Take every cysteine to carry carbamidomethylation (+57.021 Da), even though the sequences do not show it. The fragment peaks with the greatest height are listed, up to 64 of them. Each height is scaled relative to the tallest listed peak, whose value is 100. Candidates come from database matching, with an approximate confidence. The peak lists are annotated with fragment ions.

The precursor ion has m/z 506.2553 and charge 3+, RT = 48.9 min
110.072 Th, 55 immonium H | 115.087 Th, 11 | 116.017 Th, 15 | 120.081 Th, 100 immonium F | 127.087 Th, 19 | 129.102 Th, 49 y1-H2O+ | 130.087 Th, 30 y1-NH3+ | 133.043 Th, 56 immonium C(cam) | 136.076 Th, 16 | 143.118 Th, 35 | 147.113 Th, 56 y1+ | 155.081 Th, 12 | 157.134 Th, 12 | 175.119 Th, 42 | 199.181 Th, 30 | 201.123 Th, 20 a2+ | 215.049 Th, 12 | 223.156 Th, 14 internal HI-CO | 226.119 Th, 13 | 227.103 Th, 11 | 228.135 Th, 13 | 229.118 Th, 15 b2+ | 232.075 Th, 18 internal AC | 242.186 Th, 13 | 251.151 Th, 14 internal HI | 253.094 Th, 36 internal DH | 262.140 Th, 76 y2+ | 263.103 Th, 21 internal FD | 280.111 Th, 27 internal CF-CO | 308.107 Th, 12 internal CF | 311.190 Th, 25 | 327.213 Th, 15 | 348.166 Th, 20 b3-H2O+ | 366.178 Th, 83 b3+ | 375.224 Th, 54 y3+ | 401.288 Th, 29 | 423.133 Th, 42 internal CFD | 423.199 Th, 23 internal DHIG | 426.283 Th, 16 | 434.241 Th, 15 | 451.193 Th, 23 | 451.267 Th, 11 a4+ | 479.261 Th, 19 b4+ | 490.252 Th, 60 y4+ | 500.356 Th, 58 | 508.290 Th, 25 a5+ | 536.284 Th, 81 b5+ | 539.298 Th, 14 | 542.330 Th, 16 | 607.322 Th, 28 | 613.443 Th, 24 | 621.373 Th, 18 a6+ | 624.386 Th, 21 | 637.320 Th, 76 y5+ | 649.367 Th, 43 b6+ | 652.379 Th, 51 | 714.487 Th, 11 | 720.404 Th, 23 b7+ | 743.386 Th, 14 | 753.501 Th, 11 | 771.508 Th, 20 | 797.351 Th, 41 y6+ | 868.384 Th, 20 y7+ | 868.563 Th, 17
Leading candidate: IDHIGIACFDLDK
Confidence in the match: high
Chemical formula: C67H105N17O21S; Calculated mass: 1515.7392 Da; Precursor error: +3.2 ppm; Cleavages seen: 11 of 12; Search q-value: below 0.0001; Observed mass: 1515.744 Da; Residues the ladder does not order: I1-D2

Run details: organism=Streptomyces peucetius subsp. caesius. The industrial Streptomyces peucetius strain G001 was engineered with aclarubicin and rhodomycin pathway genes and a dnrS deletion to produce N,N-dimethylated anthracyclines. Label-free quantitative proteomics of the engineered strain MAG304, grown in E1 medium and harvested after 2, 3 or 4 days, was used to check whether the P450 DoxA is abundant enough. Proteins were digested with trypsin. Acquired on Q Exactive HF with HCD.